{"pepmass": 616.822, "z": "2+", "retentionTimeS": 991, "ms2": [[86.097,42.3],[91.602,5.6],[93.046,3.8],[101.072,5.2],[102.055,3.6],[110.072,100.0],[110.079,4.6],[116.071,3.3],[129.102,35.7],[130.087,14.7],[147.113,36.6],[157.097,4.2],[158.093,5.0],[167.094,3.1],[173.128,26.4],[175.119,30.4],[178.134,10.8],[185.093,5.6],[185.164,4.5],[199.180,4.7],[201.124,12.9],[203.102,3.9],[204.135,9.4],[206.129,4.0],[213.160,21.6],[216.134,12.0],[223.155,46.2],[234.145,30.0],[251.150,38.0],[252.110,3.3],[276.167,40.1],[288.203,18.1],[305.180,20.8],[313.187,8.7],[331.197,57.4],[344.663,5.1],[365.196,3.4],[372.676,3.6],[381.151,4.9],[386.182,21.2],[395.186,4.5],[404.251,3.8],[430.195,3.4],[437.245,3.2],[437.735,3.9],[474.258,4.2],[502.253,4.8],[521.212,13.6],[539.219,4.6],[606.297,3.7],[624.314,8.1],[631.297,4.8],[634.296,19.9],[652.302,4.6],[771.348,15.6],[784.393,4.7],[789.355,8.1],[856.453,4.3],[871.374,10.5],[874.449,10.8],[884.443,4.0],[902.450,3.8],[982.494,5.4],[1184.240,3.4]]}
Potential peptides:
#1 HLGGHEGTIPSK (0.99)
Modified residues: none | Intensity explained: 62% | Cleavages seen: 9 of 11 | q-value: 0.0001 | Order not fixed by the main ion series: H1-L2
Peak annotations: {"y1": 147.113, "y2": 234.145, "y3": 331.197, "y10": 982.494, "b2": 251.150, "b4": 365.196, "b5": 502.253, "b6": 631.297, "b7^2": 344.663, "b8": 789.355, "b8^2": 395.186, "b9": 902.450, "y1-H2O": 129.102, "y1-NH3": 130.087, "y2-H2O": 216.134, "y3-H2O": 313.187, "b8-H2O": 771.348, "b8-H2O^2": 386.182, "b9-H2O": 884.443, "a2": 223.155, "a5": 474.258, "a9": 874.449, "PS-CO internal": 157.097, "PS internal": 185.093, "GGH internal": 252.110, "GGHE internal": 381.151, "Imm-L/I": 86.097, "Imm-E": 102.055, "Imm-H": 110.072}

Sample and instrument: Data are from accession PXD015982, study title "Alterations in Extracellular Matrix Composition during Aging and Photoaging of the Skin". Source species: Homo sapiens. Sample conditions: material: skin, hip; extract: cellular fraction (NaCl/CHAPS). Digested with trypsin. Acquired on LTQ Orbitrap Velos.